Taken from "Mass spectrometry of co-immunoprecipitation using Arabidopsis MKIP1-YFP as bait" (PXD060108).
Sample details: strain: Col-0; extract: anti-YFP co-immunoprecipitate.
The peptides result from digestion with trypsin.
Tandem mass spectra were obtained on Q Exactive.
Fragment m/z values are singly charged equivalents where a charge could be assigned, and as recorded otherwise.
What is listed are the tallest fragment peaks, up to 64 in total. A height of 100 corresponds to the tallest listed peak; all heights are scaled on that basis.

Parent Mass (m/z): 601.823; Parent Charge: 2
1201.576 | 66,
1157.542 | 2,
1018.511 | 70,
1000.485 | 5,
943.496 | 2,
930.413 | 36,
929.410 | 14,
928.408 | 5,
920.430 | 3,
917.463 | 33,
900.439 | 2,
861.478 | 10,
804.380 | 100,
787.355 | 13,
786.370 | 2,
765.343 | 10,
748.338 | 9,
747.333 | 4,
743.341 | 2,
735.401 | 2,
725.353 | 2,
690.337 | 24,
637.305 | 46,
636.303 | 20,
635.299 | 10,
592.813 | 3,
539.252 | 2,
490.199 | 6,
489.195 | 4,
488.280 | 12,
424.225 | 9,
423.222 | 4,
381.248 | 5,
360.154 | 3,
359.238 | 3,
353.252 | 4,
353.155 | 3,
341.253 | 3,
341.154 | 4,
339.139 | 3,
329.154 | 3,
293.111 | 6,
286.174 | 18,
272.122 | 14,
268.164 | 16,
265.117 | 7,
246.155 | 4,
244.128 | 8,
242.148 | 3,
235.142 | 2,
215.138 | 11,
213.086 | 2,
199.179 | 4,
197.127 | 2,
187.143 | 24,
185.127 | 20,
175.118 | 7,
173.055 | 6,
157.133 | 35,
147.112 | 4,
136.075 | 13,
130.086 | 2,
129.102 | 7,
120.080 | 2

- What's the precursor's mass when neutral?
  Computed: 1201.631 Da. Method: (m/z − 1.00728) × 2.

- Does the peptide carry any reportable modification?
  Modifications to report: none.

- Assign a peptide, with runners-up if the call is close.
  1. AITINSDEIAR - 99%

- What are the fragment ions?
  175.118,y1
246.155,y2
359.238,y3
488.280,y4
690.337,y6
804.380,y7
917.463,y8
1018.511,y9
185.127,b2
286.174,b3
786.370,y7-H2O
787.355,y7-NH3
900.439,y8-NH3
268.164,b3-H2O
381.248,b4-H2O
157.133,a2
592.813,prec-H2O²⁺
187.143,internal IT-CO
197.127,internal IT-H2O
215.138,internal IT

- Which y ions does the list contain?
  y1, y2, y3, y4, y6, y7, y8 and y9.

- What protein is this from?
  Dihomomethionine N-hydroxylase (CYP79F1, Q949U1), residues 92 to 102; number of other genes with the same peptide: 4.

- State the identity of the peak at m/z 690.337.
  Peak at m/z 690.337, assigned y6: the last 6 residues (SDEIAR), charge 1+.